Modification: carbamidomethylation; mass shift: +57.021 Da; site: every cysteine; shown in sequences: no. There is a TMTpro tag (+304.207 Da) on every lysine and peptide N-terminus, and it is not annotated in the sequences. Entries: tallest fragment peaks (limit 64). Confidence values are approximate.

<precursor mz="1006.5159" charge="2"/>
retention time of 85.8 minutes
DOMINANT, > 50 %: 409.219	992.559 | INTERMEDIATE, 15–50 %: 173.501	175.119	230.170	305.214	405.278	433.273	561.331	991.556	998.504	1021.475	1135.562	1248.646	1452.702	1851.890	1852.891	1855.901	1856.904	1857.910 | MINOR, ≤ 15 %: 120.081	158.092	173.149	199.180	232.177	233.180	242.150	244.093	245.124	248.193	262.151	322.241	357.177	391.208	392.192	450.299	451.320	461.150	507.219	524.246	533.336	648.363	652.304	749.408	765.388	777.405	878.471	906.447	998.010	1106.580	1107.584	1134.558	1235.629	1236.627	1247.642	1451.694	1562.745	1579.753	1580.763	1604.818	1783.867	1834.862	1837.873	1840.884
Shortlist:
* QQSEEDLLLQDFSR (99%)
Calculated mass: 2011.0183 Da | Share of listed intensity explained: 68% | Neutral mass: 2011.017 Da
What each peak is: y3 (409.219), y8+i (992.559), y8 (991.556), b1 (433.273), y1 (175.119), b6 (1021.475), b2 (561.331), a1 (405.278), whole tag (305.214), b7+i (1135.562), p-17(2+)+i (998.504), b7 (1134.558), y4 (524.246), y2-17 (245.124), p-17(2+) (998.010), y9+i (1107.584), y6 (765.388), y10+i (1236.627), b4 (777.405), y7 (878.471), y2 (262.151), y9 (1106.580), internal LQD (357.177), b8 (1247.642), y5 (652.304), y10 (1235.629), b5 (906.447), b3 (648.363), y1-17 (158.092), a2 (533.336), imm. F (120.081), y12 (1451.694), y4-17 (507.219), y3-17 (392.192), y3-18 (391.208), internal SEED (461.150), internal QD (244.093), internal LQ (242.150), y13 (1579.753), a4 (749.408), y13-17 (1562.745)

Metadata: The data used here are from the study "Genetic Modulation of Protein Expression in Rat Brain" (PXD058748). Sample from Rattus norvegicus. Conditions of this sample: material: whole brain. Proteins were subjected to digestion with trypsin. Acquisition: HCD on Orbitrap Fusion.